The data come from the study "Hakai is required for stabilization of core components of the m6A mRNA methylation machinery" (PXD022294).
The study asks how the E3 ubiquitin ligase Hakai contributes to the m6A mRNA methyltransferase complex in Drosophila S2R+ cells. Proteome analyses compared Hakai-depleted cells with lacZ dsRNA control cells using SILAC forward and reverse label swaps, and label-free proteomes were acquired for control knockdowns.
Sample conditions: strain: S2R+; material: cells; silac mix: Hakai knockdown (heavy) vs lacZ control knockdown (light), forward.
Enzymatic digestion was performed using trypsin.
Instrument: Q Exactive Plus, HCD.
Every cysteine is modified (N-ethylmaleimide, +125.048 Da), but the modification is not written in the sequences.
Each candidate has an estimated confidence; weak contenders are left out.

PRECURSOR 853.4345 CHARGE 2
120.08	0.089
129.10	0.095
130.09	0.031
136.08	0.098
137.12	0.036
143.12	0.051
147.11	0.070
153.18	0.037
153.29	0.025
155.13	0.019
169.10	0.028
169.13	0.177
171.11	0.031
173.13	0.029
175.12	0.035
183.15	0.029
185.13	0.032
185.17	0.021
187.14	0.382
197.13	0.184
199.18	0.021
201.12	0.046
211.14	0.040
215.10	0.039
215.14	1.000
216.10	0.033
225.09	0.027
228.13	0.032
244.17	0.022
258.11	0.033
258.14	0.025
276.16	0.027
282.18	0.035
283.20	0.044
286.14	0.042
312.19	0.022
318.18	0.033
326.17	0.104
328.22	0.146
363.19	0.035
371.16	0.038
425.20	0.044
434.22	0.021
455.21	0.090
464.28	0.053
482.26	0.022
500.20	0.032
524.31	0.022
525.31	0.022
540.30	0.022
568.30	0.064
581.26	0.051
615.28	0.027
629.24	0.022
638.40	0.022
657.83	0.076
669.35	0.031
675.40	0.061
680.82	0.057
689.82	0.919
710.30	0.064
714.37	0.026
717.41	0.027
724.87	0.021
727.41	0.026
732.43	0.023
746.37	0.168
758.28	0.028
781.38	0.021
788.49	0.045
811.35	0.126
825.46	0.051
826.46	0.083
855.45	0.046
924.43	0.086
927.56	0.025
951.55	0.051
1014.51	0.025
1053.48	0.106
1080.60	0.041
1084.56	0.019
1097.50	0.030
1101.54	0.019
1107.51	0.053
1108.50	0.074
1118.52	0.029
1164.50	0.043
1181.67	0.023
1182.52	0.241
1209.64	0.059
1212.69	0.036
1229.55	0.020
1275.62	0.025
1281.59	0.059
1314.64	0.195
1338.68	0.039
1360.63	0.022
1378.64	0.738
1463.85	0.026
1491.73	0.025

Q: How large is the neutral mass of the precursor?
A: Multiplying (m/z − 1.00728) by 2 gives a neutral mass of 1704.854 Da.

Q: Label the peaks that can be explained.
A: 147.11 -> y1, 276.16 -> y2, 363.19 -> y3, 434.22 -> y4, 581.26 -> y5, 710.30 -> y6, 811.35 -> y7, 924.43 -> y8, 1053.48 -> y9, 1182.52 -> y10, 1281.59 -> y11, 1378.64 -> y12, 689.82 -> y12(2+), 1491.73 -> y13, 746.37 -> y13(2+), 215.14 -> b2, 328.22 -> b3, 129.10 -> y1-H2O, 130.09 -> y1-NH3, 258.14 -> y2-H2O, 1118.52 -> y10-CH4SO, 1164.50 -> y10-H2O, 1314.64 -> y12-CH4SO, 1360.63 -> y12-H2O, 657.83 -> y12-CH4SO(2+), 680.82 -> y12-H2O(2+), 714.37 -> y13-CH4SO(2+), 197.13 -> b2-H2O, 187.14 -> a2, 183.15 -> int(IP-CO), 211.14 -> int(IP), 326.17 -> int(PVE), 455.21 -> int(PVEE), 568.30 -> int(PVEEL), 669.35 -> int(PVEELT)

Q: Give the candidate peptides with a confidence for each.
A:
#1 TLIPVEELTEM[+15.9949]ASEK [very strong]

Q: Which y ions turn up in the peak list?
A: y1, y2, y3, y4, y5, y6, y7, y8, y9, y10, y11, y12 and y13.

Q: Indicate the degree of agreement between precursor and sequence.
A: Theoretical m/z 853.4319; mass error +3.1 ppm.

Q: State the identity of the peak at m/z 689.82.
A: The identity of the m/z 689.82 peak is y12(2+): the last 12 residues (PVEELTEMASEK), charge 2+.

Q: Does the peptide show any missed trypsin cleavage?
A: It has none.